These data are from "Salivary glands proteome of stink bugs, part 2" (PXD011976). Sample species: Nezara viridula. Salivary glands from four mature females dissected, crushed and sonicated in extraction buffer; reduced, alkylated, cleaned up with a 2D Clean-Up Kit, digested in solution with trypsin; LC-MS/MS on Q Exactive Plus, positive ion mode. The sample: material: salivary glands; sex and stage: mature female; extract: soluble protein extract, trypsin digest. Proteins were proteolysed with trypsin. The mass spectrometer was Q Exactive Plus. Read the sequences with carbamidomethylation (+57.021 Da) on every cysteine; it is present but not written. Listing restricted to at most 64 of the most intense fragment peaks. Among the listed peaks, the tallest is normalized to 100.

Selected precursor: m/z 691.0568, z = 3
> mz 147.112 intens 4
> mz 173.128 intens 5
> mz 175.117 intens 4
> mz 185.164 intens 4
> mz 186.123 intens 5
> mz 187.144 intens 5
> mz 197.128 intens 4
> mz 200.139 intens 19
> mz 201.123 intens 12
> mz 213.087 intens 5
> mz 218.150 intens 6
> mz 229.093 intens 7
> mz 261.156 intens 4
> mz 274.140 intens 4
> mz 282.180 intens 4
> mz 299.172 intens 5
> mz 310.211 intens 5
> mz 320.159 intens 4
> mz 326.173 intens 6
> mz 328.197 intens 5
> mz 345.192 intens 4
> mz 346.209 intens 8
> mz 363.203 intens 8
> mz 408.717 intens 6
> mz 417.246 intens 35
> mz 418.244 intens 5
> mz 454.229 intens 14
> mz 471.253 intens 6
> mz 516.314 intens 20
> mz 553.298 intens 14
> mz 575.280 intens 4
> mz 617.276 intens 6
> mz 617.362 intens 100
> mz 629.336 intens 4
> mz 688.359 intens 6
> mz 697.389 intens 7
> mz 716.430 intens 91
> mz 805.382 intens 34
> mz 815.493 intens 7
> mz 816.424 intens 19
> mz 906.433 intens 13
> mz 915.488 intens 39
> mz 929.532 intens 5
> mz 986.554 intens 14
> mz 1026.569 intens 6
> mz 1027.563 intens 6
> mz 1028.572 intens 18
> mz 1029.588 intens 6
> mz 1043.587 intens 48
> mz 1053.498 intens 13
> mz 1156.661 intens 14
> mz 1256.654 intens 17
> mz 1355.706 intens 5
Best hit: AKYPDLQVIGGNVVTVAQAK
Probability: 0.99
Chemical formula: C93H155N25O28 | Theoretical neutral mass: 2070.1473 Da | Intensity explained: 80% | Bonds covered: 17 of 19 | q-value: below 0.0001 | Measured neutral mass: 2070.149 Da | Residues whose order the peaks leave open: A1-K2, P4-D5
Peak labels: y1 at 147.112; b2 at 200.139; y2-17 at 201.123; int PD at 213.087; y2 at 218.150; int GGN at 229.093; int VAQ at 299.172; int PDL at 326.173; y3-18 at 328.197; b3-18 at 345.192; y3 at 346.209; b3 at 363.203; b7^2 at 408.717; y4 at 417.246; int PDLQ at 454.229; y5 at 516.314; int PDLQV at 553.298; b5 at 575.280; y6 at 617.362; b6 at 688.359; y7 at 716.430; y8 at 815.493; b7 at 816.424; b8 at 915.488; y9 at 929.532; y10 at 986.554; y11-17 at 1026.569; b9 at 1028.572; y11 at 1043.587; y12 at 1156.661; b12 at 1256.654; b13 at 1355.706